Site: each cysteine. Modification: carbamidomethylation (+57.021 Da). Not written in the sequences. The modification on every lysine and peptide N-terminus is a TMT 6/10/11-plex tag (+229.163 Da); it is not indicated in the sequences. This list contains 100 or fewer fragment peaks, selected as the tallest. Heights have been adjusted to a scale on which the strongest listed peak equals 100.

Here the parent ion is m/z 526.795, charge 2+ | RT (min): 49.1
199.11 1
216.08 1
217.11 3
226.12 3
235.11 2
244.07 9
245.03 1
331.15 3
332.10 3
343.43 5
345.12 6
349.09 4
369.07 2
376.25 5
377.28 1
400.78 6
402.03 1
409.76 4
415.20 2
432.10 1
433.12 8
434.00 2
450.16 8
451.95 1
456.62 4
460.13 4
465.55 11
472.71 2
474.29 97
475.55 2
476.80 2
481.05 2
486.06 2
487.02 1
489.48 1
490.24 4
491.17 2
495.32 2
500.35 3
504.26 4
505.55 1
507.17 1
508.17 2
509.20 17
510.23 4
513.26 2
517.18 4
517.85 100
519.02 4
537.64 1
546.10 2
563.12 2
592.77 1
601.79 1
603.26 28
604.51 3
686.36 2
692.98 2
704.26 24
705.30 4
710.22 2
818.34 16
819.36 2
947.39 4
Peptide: LFLTNES (50%); alternatively LFITNES (50%)
Peak labels for the leading candidate: 235.11: y2, 331.15: y3-H2O, 332.10: y3-NH3, 349.09: y3, 433.12: y4-NH3, 434.00: y4-NH3 M+1, 450.16: y4, 490.24: b2, 491.17: b2 M+1, 517.85: precursor-H2O^2, 546.10: y5-NH3, 603.26: b3, 704.26: b4, 705.30: b4 M+1, 818.34: b5, 819.36: b5 M+1, 947.39: b6

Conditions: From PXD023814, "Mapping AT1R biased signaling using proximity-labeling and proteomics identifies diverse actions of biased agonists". This sample is of Homo sapiens origin. Sample details: material: cells (streptavidin-enriched proximity-labeled proteins); genotype: doxycycline-inducible AT1R-APEX overexpression; extract: biotin-streptavidin enrichment; method: TMT multiplexed labeling, Orbitrap. The digest was prepared with trypsin. The data were collected using CID fragmentation. Low-resolution MS/MS; allow 0.5 m/z on fragment masses.